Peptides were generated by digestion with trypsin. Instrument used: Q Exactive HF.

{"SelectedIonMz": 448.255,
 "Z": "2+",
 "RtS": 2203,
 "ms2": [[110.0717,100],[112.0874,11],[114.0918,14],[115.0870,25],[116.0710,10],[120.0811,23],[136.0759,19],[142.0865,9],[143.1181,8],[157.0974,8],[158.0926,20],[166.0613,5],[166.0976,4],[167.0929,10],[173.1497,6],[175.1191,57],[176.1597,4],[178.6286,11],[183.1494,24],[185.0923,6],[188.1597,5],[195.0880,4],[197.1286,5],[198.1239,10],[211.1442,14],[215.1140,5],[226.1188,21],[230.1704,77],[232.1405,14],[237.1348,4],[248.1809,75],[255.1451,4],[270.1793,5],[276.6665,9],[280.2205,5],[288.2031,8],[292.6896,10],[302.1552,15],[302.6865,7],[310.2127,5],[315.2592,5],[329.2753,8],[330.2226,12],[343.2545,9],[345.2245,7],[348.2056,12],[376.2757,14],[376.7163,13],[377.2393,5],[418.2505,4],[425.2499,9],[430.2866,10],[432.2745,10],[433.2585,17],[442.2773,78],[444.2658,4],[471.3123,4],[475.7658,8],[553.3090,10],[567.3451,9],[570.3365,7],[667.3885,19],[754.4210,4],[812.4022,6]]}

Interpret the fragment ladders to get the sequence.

For the precursor at m/z 448.255 in charge state 2+, the neutral mass is 894.495 Da.

y series, read from the C-terminus, starting from water plus a proton (19.018):
y1 175.1191: +156.1013 = R
y2 232.1405: +57.0214 = G
y3 345.2245: +113.0840 = L/I
y4 442.2773: +97.0528 = P
y5 570.3365: +128.0592 = Q
y6 667.3885: +97.0520 = P
y7 754.4210: +87.0325 = S
Last y ion to MH+: 141.08 = V with the terminal +42.01

Calculated mass 894.492 Da; matched peptide [Acetyl]-VSPQPIGR. Telling L from I takes more than these masses.

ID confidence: near certain
What each peak is: imm. R-NH3 (112.0874) | a1 (114.0918) | b1 (142.0865) | y1-NH3 (158.0926) | y1 (175.1191) | y2-NH3 (215.1140) | y2 (232.1405) | y3 (345.2245) | y4-NH3 (425.2499) | y4 (442.2773) | y5-NH3 (553.3090) | y5 (570.3365) | y6 (667.3885) | y7 (754.4210)